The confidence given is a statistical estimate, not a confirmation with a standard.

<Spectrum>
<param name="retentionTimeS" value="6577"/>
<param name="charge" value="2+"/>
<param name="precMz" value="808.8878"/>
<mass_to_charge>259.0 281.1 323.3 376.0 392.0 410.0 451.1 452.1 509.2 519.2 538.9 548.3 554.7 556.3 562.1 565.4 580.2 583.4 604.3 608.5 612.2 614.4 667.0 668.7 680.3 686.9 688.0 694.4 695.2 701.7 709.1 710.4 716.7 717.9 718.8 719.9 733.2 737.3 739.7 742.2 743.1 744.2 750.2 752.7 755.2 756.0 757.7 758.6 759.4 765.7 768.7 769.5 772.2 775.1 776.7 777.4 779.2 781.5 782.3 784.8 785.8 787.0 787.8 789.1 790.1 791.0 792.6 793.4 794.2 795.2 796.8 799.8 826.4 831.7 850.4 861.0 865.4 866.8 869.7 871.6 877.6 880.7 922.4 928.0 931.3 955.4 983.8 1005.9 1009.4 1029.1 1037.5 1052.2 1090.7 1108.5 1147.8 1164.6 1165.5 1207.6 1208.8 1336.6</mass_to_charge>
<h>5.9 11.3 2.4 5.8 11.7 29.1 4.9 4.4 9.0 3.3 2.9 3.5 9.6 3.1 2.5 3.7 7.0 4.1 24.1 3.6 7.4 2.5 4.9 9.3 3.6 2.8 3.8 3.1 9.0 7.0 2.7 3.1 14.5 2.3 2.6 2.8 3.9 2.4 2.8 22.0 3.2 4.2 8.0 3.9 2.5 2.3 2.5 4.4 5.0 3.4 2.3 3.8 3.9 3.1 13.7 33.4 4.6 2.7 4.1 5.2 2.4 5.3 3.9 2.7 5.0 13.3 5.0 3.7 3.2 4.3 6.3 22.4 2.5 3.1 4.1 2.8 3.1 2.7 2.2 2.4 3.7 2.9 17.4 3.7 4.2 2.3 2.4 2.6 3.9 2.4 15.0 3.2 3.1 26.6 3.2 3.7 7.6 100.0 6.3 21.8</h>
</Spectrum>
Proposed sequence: [TMTpro]-FLDELDAVEM[Oxidation]D
Posterior probability: 0.99
Lower-ranked matches: -
PTMs: a TMTpro tag on the N-terminus and oxidation on M10
Elemental formula: C64[13C]7H110N12[15N]2O26S
Calculated mass: 1615.7612 Da
Share of listed intensity explained: 42%
Bond coverage: 8 of 10
From protein: DNA-directed RNA polymerases I and III subunit RPAC1 (Polr1c, P52432)
Protein positions: 336-346
Protein's organism: Mus musculus
Measured neutral mass: 1615.761 Da
Residues the ladder does not order: E4-L5, M10-D11
Peak identities: 1207.6 (b8), 410.0 (y3), 1108.5 (b7), 799.8 (precursor-18^2+), 1336.6 (b9), 922.4 (b5), 1037.5 (b6), 392.0 (y3-18), 281.1 (y2), 695.2 (y6), 509.2 (y4), 1165.5 (y10), 580.2 (y5), 1208.8 (b8 isotope), 565.4 (b2), 680.3 (b3), 781.5 (a4)

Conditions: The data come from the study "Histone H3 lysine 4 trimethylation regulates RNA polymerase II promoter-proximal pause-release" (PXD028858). Taxon: Mus musculus. Cell lysates immunoprecipitated with anti-RNAPII (8WG16) or IgG, on-bead trypsin/LysC digestion, TMTpro labelling, pooled, high-pH reversed-phase fractionation into 4 fractions plus unfractionated; nanoAcquity LC on Orbitrap Fusion Lumos. Recorded for this sample: strain: E14 embryonic stem cells, DPY30-mAID; material: cells; extract: immunoprecipitate; mixed conditions: vehicle (DMSO) 0 h and auxin 8 h; anti-RNA polymerase II and IgG control pull-downs. Digestion protease: trypsin. Setup: Orbitrap Fusion Lumos, CID. Fragment tolerance: 0.5 m/z.